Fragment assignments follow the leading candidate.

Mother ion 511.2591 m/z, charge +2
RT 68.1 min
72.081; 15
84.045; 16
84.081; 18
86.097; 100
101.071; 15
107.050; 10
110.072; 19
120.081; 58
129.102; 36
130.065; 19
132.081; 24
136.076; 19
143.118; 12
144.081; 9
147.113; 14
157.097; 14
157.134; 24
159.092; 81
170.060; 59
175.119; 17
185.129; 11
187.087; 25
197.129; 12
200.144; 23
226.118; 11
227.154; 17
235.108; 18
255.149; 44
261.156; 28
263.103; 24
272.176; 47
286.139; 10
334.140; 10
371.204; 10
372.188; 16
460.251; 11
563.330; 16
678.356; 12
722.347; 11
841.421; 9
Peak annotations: 147.113 is y1; 261.156 is y2; 460.251 is y4; 722.347 is y6; 129.102 is y1-H2O; 371.204 is y3-H2O; 372.188 is y3-NH3; 272.176 is a2; 334.140 is internal DFA; 84.045 is imm Q-NH3; 84.081 is imm K-NH3; 86.097 is imm L/I; 101.071 is imm Q; 120.081 is imm F; 159.092 is imm W
Candidates:
  WIDFAQNK, very high, 99%
Calculated mass: 1020.5029 Da | Error: +0.7 ppm | Intensity explained: 50% | Backbone bonds with an ion: 4 of 7 | Precursor neutral mass: 1020.504 Da | Order not fixed by the main ion series: W1-I2, D3-F4, A5-Q6

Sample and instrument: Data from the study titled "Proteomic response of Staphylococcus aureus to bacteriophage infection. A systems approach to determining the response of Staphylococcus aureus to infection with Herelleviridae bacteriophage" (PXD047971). Sample source (organism): Staphylococcus aureus. Recorded for this sample: strain: SA191REV (sequence type 239); material: cells; medium: LB. enzyme=trypsin. Acquired on Q Exactive HF.